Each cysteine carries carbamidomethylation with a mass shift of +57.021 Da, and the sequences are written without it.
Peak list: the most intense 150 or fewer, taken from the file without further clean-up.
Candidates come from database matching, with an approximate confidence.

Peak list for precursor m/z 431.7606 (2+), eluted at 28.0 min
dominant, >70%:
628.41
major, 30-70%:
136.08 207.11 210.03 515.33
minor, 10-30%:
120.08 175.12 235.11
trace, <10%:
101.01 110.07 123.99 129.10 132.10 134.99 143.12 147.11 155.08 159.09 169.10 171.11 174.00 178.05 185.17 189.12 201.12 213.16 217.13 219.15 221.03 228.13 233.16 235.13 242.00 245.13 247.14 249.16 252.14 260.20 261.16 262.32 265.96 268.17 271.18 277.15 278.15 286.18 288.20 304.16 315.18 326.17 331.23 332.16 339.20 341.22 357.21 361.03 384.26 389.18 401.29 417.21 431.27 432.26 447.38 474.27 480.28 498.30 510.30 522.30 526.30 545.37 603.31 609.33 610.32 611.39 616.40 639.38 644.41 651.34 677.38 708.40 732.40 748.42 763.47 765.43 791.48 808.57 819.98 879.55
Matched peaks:
175.12	y1 +R
288.20	y2 +L
401.29	y3 +L
515.33	y4 +N
628.41	y5 +L
791.48	y6 +Y
235.11	b2 +AY
271.18	y2-NH3
384.26	y3-NH3
498.30	y4-NH3
611.39	y5-NH3
207.11	a2
228.13	int. LN
249.16	int. YL-CO
277.15	int. YL
341.22	int. LNL
136.08	Y immonium
Top hit: AYLNLLR
ID confidence: 99%
Molecular formula: C40H67N11O10 | Calculated mass: 861.5072 Da | Bond coverage: 6 of 6 | Observed mass: 861.507 Da

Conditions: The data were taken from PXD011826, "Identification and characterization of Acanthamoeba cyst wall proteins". Taxon: Acanthamoeba castellanii str. Neff. Recorded for this sample: strain: Neff; material: purified mature cyst walls. The protease used was trypsin.